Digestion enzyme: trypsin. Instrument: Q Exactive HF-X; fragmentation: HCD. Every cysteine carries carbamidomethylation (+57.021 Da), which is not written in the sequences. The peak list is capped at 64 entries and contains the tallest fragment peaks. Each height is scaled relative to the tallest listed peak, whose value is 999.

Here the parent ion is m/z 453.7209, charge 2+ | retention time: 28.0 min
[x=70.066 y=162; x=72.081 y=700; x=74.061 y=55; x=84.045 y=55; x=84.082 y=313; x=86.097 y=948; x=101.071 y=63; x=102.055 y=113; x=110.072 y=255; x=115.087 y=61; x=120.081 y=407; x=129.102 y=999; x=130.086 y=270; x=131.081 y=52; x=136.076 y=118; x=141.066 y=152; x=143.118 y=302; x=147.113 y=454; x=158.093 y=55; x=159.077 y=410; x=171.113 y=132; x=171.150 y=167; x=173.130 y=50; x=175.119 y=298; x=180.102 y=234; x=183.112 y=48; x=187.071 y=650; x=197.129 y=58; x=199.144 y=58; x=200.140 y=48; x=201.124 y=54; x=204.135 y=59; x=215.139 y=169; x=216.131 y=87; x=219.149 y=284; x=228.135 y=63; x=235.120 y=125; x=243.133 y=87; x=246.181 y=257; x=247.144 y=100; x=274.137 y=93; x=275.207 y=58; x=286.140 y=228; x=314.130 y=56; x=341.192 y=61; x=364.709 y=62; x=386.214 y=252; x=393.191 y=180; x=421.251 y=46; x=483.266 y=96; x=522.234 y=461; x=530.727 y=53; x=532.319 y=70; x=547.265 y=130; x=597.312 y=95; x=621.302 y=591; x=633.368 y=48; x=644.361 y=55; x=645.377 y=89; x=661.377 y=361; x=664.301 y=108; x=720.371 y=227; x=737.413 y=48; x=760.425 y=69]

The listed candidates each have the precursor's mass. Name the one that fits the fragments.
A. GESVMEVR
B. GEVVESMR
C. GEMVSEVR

B, i.e. GEVVESMR.

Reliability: almost certain
Assigned peaks: imm(V) at 72.081, imm(E-18) at 84.045, imm(E) at 102.055, y(1)-17 at 158.093, a(2) at 159.077, y(1) at 175.119, b(2) at 187.071, b(3) at 286.140, y(3) at 393.191, y(4) at 522.234, y(5) at 621.302, y(6) at 720.371